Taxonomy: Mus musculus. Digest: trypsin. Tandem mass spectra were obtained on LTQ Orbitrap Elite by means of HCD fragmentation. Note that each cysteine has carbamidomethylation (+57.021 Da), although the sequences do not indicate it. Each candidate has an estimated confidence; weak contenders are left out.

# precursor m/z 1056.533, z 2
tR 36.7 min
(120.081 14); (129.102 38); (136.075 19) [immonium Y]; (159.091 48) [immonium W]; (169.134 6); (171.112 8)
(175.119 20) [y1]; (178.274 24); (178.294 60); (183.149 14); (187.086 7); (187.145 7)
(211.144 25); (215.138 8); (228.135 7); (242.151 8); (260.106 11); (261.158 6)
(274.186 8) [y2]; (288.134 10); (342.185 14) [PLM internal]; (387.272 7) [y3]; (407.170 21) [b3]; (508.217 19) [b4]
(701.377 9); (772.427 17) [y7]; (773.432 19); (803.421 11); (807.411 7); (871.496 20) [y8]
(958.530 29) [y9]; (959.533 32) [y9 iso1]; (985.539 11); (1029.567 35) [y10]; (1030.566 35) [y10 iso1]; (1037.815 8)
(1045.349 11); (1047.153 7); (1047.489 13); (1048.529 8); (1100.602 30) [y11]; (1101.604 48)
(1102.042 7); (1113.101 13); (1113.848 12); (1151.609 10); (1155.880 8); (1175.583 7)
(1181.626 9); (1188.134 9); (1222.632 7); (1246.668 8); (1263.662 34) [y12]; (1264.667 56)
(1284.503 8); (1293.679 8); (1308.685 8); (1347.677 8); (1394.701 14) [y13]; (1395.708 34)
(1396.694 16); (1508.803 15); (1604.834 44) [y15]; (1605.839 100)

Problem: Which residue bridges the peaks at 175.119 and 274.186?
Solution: The distance between the peaks is 99.067, which fits the residue mass of valine (V), 99.068.

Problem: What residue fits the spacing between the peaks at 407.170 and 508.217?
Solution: The gap comes to 101.047. The residue that fits is threonine (T), residue mass 101.048.

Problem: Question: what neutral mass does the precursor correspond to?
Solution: 2111.051 Da, from (m/z − 1.00728) × 2.

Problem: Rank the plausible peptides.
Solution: {"YGWTPLMYAASVANAELVR": 0.99}

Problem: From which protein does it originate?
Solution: Ankyrin repeat, SAM and basic leucine zipper domain-containing protein 1 (Asz1, Q8VD46), residues 78 to 96.